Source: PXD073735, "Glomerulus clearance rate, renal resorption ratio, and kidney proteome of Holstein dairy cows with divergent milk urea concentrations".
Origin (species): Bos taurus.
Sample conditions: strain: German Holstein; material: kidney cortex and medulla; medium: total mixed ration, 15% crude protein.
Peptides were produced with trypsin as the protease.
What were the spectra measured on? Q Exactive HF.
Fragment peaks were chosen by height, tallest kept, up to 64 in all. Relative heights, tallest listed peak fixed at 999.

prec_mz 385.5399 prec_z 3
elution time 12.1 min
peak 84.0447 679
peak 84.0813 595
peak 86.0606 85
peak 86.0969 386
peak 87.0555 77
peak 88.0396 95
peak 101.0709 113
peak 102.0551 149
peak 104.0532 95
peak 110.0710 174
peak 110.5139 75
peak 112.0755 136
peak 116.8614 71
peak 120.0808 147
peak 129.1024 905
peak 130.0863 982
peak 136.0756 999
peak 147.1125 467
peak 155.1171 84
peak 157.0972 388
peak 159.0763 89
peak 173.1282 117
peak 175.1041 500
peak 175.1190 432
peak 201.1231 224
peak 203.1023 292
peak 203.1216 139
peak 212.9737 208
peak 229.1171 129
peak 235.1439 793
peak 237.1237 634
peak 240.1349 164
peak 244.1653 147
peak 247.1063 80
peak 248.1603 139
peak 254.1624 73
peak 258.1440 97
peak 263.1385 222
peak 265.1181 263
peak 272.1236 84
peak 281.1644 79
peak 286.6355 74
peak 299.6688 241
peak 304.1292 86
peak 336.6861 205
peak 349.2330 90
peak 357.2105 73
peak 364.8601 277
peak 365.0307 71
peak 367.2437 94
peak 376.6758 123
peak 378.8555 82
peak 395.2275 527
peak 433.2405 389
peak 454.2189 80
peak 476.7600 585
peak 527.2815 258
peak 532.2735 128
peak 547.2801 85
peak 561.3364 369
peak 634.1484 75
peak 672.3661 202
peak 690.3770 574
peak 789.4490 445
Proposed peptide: TTYVEKGQTK
Confidence in the match: 0.99
Other candidates: -
Modifications: none
Elemental formula: C50H83N13O18
Calculated monoisotopic mass: 1153.5979 Da
Precursor error: -0.0 ppm
Share of listed intensity explained: 53%
Bond coverage: 8 of 9
From protein: Glutamyl aminopeptidase (ENPEP, Q32LQ0)
Species: Bos taurus
Observed mass: 1153.598 Da
Residues the ladder does not order: G7-Q8
Peaks accounted for:
y1: 147.1125
y2: 248.1603
y4: 433.2405
y5: 561.3364
y6: 690.3770
y7: 789.4490
y7^2+: 395.2275
y8^2+: 476.7600
y9^2+: 527.2815
b2: 203.1023
y1-18: 129.1024
y1-17: 130.0863
y6-18: 672.3661
y6-18^2+: 336.6861
internal VEK: 357.2105
imm E-18: 84.0447
imm K-17: 84.0813
imm Q: 101.0709
imm E: 102.0551
imm Y: 136.0756